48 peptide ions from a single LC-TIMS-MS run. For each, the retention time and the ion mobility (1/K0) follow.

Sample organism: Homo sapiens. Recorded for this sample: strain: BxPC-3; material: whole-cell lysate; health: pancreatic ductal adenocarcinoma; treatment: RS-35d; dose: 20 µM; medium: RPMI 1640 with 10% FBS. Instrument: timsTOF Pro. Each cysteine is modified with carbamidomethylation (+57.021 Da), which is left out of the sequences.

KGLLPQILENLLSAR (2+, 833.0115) RT 57.1 min; 1/K0 = 1.106
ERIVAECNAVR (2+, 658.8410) RT 16.4 min; 1/K0 = 0.943
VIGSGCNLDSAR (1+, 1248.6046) RT 19.8 min; 1/K0 = 1.210
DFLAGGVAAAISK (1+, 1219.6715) RT 40.9 min; 1/K0 = 1.238
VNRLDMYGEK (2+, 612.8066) RT 18.8 min; 1/K0 = 0.912
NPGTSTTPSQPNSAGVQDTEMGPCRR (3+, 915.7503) RT 21.4 min; 1/K0 = 0.968
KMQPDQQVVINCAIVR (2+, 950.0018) RT 29.5 min; 1/K0 = 1.144
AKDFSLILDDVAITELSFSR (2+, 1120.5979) RT 57.5 min; 1/K0 = 1.257
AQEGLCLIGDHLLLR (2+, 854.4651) RT 42.8 min; 1/K0 = 1.173
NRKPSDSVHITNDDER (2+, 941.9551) RT 12.8 min; 1/K0 = 1.096
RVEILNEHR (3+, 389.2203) RT 14.4 min; 1/K0 = 0.725
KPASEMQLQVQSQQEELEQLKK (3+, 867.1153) RT 29.2 min; 1/K0 = 1.024
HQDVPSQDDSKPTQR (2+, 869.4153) RT 11.5 min; 1/K0 = 1.059
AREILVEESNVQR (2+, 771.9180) RT 21.2 min; 1/K0 = 1.028
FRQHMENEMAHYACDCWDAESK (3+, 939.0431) RT 28.7 min; 1/K0 = 0.991
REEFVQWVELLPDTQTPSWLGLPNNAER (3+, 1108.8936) RT 57.1 min; 1/K0 = 1.079
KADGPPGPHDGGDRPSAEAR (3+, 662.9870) RT 12.0 min; 1/K0 = 0.886
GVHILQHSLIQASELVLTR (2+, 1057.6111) RT 42.1 min; 1/K0 = 1.251
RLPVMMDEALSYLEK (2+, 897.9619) RT 48.6 min; 1/K0 = 1.132
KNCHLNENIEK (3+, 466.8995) RT 11.1 min; 1/K0 = 0.791
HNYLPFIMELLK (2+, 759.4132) RT 54.1 min; 1/K0 = 1.035
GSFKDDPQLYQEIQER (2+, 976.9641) RT 30.4 min; 1/K0 = 1.151
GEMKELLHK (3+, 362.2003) RT 15.3 min; 1/K0 = 0.687
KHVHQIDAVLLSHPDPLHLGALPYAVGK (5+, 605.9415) RT 39.5 min; 1/K0 = 0.973
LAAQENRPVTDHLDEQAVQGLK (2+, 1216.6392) RT 26.9 min; 1/K0 = 1.249
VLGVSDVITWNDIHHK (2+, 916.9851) RT 36.3 min; 1/K0 = 1.209
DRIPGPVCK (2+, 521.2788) RT 16.7 min; 1/K0 = 0.839
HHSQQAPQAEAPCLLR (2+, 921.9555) RT 20.8 min; 1/K0 = 1.130
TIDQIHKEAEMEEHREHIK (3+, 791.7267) RT 19.8 min; 1/K0 = 1.002
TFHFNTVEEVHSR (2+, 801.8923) RT 23.1 min; 1/K0 = 1.061
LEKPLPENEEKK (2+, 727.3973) RT 13.1 min; 1/K0 = 1.026
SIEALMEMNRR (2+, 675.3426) RT 30.4 min; 1/K0 = 0.995
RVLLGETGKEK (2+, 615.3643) RT 12.3 min; 1/K0 = 0.944
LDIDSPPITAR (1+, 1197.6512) RT 32.0 min; 1/K0 = 1.037
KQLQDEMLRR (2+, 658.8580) RT 16.8 min; 1/K0 = 0.968
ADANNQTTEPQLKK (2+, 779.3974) RT 13.5 min; 1/K0 = 1.033
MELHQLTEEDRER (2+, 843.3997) RT 20.4 min; 1/K0 = 1.087
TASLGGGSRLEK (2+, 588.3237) RT 14.1 min; 1/K0 = 0.972
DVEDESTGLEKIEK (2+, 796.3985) RT 25.7 min; 1/K0 = 1.057
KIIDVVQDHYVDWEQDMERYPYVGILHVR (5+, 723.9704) RT 47.6 min; 1/K0 = 0.984
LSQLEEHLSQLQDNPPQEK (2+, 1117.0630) RT 30.6 min; 1/K0 = 1.234
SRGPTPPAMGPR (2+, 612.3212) RT 16.4 min; 1/K0 = 0.910
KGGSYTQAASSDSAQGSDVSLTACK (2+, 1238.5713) RT 21.7 min; 1/K0 = 1.225
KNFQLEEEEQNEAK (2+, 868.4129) RT 19.4 min; 1/K0 = 1.071
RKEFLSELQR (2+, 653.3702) RT 20.7 min; 1/K0 = 0.963
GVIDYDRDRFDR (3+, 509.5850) RT 23.0 min; 1/K0 = 0.780
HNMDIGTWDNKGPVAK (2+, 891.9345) RT 24.1 min; 1/K0 = 1.112
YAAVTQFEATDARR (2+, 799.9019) RT 23.8 min; 1/K0 = 1.099